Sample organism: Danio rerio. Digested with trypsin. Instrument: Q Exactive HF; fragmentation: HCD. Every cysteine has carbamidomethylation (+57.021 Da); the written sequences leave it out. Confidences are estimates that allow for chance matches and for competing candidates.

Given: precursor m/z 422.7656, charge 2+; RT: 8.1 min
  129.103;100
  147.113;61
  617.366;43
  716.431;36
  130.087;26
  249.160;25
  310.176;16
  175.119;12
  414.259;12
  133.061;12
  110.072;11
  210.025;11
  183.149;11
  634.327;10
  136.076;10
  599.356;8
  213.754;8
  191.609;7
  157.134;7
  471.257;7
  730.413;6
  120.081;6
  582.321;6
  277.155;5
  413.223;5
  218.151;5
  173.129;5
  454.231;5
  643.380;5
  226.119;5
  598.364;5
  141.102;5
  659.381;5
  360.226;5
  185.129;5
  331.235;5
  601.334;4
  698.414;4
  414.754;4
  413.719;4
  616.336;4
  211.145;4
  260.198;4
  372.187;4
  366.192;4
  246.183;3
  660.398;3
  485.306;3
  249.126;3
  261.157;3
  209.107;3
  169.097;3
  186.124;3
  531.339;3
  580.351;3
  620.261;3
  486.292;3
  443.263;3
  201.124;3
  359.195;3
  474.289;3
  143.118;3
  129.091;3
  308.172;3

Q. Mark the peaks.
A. 147.113 is y1+, 246.183 is y2+, 360.226 is y3+, 617.366 is y6+, 716.431 is y7+, 485.306 is b5+, 599.356 is b6+, 698.414 is b7+, 129.103 is y1-H2O+, 130.087 is y1-NH3+, 211.145 is b2-NH3+, 582.321 is b6-NH3+, 414.259 is precursor-NH3++, 372.187 is int(GSLN)

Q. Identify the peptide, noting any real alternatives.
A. KVGSLNVK
Reliability: high, 98%
Close rivals: none in contention